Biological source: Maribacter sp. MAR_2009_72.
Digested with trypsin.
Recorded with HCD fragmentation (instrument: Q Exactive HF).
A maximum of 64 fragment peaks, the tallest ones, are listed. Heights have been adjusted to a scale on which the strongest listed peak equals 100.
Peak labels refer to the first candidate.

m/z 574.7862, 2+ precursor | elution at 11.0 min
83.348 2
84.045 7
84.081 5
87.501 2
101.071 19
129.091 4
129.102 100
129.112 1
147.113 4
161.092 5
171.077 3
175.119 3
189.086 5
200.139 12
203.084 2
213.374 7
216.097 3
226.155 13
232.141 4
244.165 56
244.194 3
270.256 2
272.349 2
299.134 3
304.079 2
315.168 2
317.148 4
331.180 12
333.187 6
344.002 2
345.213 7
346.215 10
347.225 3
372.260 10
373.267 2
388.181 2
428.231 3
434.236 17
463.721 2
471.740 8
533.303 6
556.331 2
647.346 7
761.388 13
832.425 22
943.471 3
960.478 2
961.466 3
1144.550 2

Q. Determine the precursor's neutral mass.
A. In daltons, 1147.558, from (m/z − 1.00728) × 2.

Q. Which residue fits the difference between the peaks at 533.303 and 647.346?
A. It works out to 114.043, which fits asparagine (N) (residue mass 114.043).

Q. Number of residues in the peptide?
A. The peptide is 11 residues long.

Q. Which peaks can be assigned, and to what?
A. y1 +R (175.119), y2 +G (232.141), y3 +T (333.187), y4 +T (434.236), y5 +V (533.303), y6 +N (647.346), y7 +N (761.388), y8 +A (832.425), y9 +Q (960.478), b2 +TS (189.086), b3 +Q (317.148), b4 +A (388.181), y6-H2O++ (315.168), y9-H2O++ (471.740), b2-H2O (171.077), b3-H2O (299.134), a2 (161.092), imm(Q-NH3) (84.045), imm(Q) (101.071), imm(R) (129.112)

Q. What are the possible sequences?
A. TSQANNVTTGR (confidence 99%)

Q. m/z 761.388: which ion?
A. It is y7 at m/z 761.388: the last 7 residues (NNVTTGR), charge 1+.

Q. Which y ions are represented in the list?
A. y1, y2, y3, y4, y5, y6, y7, y8 and y9.

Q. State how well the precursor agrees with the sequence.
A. m/z calculated: 574.7864. Resulting error: -0.3 ppm.

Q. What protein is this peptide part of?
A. CTP synthase (pyrG, A0ABY0U3E9, Maribacter dokdonensis), residues 85 to 95 (shared; other genes: 1).